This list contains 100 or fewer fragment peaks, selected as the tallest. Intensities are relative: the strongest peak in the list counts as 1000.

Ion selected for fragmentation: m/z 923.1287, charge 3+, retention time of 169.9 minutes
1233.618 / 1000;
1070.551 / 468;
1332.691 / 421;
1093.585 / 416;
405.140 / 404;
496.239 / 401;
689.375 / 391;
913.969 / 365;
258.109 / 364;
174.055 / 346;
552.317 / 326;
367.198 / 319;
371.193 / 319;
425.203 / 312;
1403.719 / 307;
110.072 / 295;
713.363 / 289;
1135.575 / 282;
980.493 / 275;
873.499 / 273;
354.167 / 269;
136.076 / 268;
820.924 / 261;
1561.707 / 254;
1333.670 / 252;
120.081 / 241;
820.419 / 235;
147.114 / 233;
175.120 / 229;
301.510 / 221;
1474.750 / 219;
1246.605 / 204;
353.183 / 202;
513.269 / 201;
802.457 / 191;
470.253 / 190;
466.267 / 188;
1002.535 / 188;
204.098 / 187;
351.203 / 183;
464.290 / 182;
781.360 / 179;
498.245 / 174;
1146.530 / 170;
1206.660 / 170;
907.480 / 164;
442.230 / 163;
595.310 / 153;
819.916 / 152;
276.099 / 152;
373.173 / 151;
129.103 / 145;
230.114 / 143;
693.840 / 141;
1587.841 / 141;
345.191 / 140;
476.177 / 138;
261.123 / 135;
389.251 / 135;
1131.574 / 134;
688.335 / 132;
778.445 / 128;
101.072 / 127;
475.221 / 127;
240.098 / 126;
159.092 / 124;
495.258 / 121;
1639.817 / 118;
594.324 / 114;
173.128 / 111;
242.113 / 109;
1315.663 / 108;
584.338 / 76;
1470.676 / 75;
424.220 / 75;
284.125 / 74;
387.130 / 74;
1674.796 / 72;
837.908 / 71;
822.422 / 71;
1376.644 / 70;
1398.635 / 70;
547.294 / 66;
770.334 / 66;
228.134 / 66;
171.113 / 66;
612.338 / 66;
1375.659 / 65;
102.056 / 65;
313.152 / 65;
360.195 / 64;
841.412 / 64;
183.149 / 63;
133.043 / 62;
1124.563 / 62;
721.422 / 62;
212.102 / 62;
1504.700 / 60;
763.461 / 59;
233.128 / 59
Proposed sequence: FVNHPQVSALLGEEDEEALHYLTR
P(correct): 99%
Molecular formula: C123H187N33O40
Calculated mass: 2766.3613 Da
Share of listed intensity explained: 33%
Bonds covered: 17 of 23
Termini: one end was not made by the enzyme
Labelled peaks: 1093.59 = b10, 689.38 = y5, 552.32 = y4, 110.07 = Imm-H, 1135.58 = y20^2+, 980.49 = b9, 873.50 = y7, 136.08 = Imm-Y, 1561.71 = y13, 120.08 = Imm-F, 175.12 = y1, 1246.61 = y10, 353.18 = b6-H2O^2+, 802.46 = y6, 470.25 = a4, 1002.54 = y8, 781.36 = y13^2+, 498.25 = b4, 1206.66 = b11, 595.31 = b5, 345.19 = y5^2+, 389.25 = y3, 1131.57 = y9, 688.34 = y11^2+, 101.07 = Imm-Q, 1674.80 = y14, 837.91 = y14^2+, 822.42 = b7, 547.29 = b10^2+, 1375.66 = y11, 102.06 = Imm-E, 1504.70 = y12

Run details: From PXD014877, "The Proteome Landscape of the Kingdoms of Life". Sample conditions: organism: Gallus gallus; fraction: high-pH fraction 7. Protease: trypsin. Spectra were recorded on Q Exactive using HCD fragmentation.